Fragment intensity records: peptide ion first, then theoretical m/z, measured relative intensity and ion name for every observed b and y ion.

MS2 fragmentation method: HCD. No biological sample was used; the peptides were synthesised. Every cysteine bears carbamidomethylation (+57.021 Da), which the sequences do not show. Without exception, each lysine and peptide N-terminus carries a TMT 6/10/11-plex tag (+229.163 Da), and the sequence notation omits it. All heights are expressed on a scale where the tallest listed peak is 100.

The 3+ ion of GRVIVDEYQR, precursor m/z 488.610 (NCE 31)
[435.274, 100] b6^2
[499.795, 53] b7^2
[595.283, 47] y4
[581.327, 35] b8^2
[645.356, 35] b9^2
[175.119, 29] y1
[710.310, 24] y5
[466.241, 18] y3
[222.150, 12] b2^2
[809.379, 12] y6

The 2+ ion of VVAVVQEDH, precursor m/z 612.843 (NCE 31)
[156.077, 100] y1
[598.413, 69] b4
[271.104, 45] y2
[697.481, 42] b5
[499.344, 36] b3
[1069.609, 33] b8
[329.239, 20] b1
[428.307, 19] b2
[825.540, 18] b6
[400.146, 17] y3
[954.582, 15] b7
[627.273, 8] y5
[528.205, 6] y4
[896.447, 5] y8
[726.342, 2] y6

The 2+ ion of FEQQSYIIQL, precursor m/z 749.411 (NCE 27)
[1125.578, 100] b7
[1012.494, 84] b6
[1238.662, 61] b8
[260.160, 49] y2
[849.430, 31] b5
[373.245, 22] y3
[762.398, 12] b4
[634.340, 5] b3
[506.281, 4] b2
[486.329, 3] y4
[132.102, 2] y1

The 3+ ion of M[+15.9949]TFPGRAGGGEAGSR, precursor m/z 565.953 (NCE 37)
[609.802, 100] y13^2
[761.354, 45] y9
[390.210, 39] y4
[690.317, 32] y8
[660.326, 29] y14^2
[175.119, 26] y1
[536.268, 16] y12^2
[625.322, 14] b3
[653.824, 12] b11^2
[633.295, 11] y7
[717.854, 8] b13^2
[478.253, 7] b2
[468.252, 6] b6^2
[576.274, 6] y6
[319.172, 5] y3
[377.206, 5] b1
[689.343, 4] b12^2
[519.252, 3] y5
[262.151, 2] y2
[381.180, 2] y9^2
[459.231, 2] y10^2
[779.396, 2] b5
[487.742, 1] y11^2
[589.303, 1] b10^2
[1319.645, 1] y14

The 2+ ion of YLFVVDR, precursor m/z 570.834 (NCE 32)
[175.119, 100] y1
[966.550, 55] b6
[752.454, 38] b4
[653.386, 34] b3
[393.234, 20] b1
[506.318, 19] b2
[748.435, 17] y6
[851.523, 16] b5
[635.351, 11] y5
[488.283, 4] y4
[290.146, 3] y2
[389.214, 3] y3

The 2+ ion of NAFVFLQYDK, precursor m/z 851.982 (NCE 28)
[376.276, 100] y1
[661.387, 39] b4
[562.319, 36] b3
[415.250, 32] b2
[344.213, 24] b1
[654.366, 20] y3
[808.456, 20] b5
[782.425, 18] y4
[1042.577, 18] y6
[491.303, 15] y2
[895.509, 13] y5
[921.540, 13] b6
[1327.688, 10] b9
[1141.646, 8] y7
[1049.598, 7] b7
[1288.714, 5] y8
[1212.661, 2] b8
[1359.751, 2] y9

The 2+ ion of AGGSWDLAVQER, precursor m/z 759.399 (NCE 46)
[803.389, 100] b6
[175.119, 48] y1
[715.410, 32] y6
[502.282, 24] b4
[301.207, 17] b1
[916.473, 14] b7
[415.250, 11] b3
[358.229, 9] b2
[987.510, 8] b8
[304.162, 7] y2
[432.220, 7] y3
[688.362, 7] b5
[602.326, 6] y5
[531.289, 5] y4
[830.437, 3] y7
[1217.591, 2] y11
[1016.516, 1] y8

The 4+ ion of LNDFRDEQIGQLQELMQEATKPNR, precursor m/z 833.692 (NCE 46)
[572.324, 100] b3
[773.397, 64] b11^2
[386.215, 37] y3
[624.315, 37] b8^2
[175.119, 33] y1
[709.367, 28] b10^2
[343.254, 20] b1
[457.297, 17] b2
[560.285, 17] b7^2
[495.764, 15] b6^2
[915.557, 15] y6
[719.393, 14] b4
[829.939, 14] b12^2
[893.968, 14] b13^2
[958.489, 13] b14^2
[458.282, 12] y6^2
[680.857, 12] b9^2
[1303.699, 12] y9
[1044.600, 10] y7
[1172.658, 10] y8
[844.520, 7] y5
[652.353, 6] y9^2
[743.473, 6] y4
[586.833, 5] y8^2
[708.895, 5] y10^2
[1416.783, 5] y10
[1417.727, 5] b10
[372.240, 4] y4^2
[438.250, 4] b5^2
[990.521, 4] b6
[1119.563, 4] b7
[1545.786, 4] b11
[289.162, 3] y2
[1247.622, 3] b8
[422.764, 2] y5^2
[522.804, 2] y7^2
[738.402, 2] y17^3
[837.446, 2] y12^2
[875.494, 2] b5
[986.528, 2] y15^2
[1015.031, 2] b15^2
[1658.870, 1] b12

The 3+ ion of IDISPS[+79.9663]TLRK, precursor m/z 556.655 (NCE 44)
[458.281, 100] b2
[376.276, 58] y1
[343.254, 54] b1
[658.397, 34] b4
[571.365, 30] b3
[755.450, 11] b5
[373.758, 4] y4^2
[266.692, 3] y2^2
[323.234, 3] y3^2

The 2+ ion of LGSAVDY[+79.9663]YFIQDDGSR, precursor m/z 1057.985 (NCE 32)
[319.172, 100] y3
[772.440, 50] b6
[434.199, 49] y4
[343.254, 38] b1
[558.345, 23] b4
[657.413, 20] b5
[487.308, 18] b3
[1343.530, 18] y10
[400.276, 16] b2
[677.285, 16] y6
[175.119, 15] y1
[1178.533, 15] b8
[1325.602, 13] b9
[1681.771, 12] b12
[549.226, 11] y5
[1438.686, 10] b10
[1796.798, 10] b13
[1015.470, 9] b7
[1772.716, 9] y15
[790.369, 8] y7
[1458.557, 8] y11
[1628.663, 8] y13
[937.437, 6] y8
[1100.501, 6] y9
[1557.626, 6] y12
[1566.744, 4] b11